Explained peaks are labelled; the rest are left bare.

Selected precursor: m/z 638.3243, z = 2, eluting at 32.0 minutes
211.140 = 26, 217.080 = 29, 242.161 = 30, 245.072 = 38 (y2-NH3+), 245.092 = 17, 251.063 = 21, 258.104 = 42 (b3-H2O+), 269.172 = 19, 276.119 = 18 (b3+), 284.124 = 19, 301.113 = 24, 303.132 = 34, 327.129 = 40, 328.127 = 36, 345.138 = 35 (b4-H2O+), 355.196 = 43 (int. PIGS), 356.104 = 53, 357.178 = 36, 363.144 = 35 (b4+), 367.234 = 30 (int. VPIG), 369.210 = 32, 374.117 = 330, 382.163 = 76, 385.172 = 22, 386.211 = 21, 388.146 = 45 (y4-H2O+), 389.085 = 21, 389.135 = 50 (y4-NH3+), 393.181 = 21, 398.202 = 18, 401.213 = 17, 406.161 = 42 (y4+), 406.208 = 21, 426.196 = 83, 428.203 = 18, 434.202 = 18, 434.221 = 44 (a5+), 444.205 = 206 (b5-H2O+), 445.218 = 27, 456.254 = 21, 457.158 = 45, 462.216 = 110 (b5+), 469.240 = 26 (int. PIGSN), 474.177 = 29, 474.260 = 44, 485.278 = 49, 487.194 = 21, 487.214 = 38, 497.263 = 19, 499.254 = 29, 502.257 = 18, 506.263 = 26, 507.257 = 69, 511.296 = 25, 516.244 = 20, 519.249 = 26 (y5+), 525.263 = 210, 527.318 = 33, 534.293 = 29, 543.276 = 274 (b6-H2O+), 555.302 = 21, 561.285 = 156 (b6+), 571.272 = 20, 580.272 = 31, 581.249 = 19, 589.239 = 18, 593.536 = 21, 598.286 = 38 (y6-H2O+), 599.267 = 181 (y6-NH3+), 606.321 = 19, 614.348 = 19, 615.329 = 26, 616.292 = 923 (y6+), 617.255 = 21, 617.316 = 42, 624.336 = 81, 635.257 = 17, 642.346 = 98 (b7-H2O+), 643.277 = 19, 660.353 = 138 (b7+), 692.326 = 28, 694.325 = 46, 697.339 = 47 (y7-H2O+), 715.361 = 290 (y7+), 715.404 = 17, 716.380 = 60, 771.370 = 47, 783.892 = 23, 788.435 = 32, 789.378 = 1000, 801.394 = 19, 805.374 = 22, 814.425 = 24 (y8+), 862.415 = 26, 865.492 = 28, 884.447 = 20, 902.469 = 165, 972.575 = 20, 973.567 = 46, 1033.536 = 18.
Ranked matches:
1. SSTSVVVPIGSNE: confident
Modified residues: none; Formula: C53H90N14O22; Monoisotopic mass: 1274.6354 Da; Precursor error: -1.1 ppm; Matched intensity: 44%; Neutral mass: 1274.634 Da

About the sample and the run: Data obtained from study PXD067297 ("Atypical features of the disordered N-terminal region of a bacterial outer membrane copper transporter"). The origin of the sample is Caulobacter vibrioides NA1000. Experimental condition: strain: NA1000; medium: PYE. Peptides were generated by digestion with trypsin. The data come from timsTOF Pro.